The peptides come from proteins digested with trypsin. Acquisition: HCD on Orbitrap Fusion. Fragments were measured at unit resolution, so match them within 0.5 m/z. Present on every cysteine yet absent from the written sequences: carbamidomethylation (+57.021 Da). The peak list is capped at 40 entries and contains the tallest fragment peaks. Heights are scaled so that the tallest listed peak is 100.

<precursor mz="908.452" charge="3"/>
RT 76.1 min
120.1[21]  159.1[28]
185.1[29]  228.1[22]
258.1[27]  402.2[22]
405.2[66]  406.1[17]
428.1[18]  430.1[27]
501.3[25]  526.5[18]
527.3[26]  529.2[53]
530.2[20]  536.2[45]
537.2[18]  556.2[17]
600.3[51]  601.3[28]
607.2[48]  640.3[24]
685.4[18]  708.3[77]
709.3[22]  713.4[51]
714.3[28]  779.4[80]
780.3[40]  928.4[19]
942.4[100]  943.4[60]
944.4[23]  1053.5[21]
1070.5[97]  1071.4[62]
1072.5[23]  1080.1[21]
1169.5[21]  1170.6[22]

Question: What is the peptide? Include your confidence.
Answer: AGDWVAISGAAGGLGSLAVQYATAMGYR[+10.0083]
Estimated confidence: high

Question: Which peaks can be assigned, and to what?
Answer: y8 942.4, y9 1070.5, y7 779.4, y6 708.3, y3 405.2, y9 isotope 1071.4, y8 isotope 943.4, b5 529.2, b7 713.4, b6 600.3, y5 607.2, y4 536.2, y7 isotope 780.3, y1 185.1, imm(W) 159.1, b7 isotope 714.3, b4 430.1, a5 501.3, y6 isotope 709.3, a4 402.2, y10 1169.5, y22-H2O++ or y9-NH3 1053.5, b5 isotope 530.2, b10 928.4, y4 isotope 537.2, y3 isotope 406.1

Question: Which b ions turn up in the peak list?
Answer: b4, b5, b6, b7 and b10.

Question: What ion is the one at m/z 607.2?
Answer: The signal at m/z 607.2 corresponds to y5, namely the last 5 residues (AMGYR), charge 1+.

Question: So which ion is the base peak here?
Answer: m/z 942.4 corresponds to y8, i.e. the last 8 residues (YATAMGYR), charge 1+.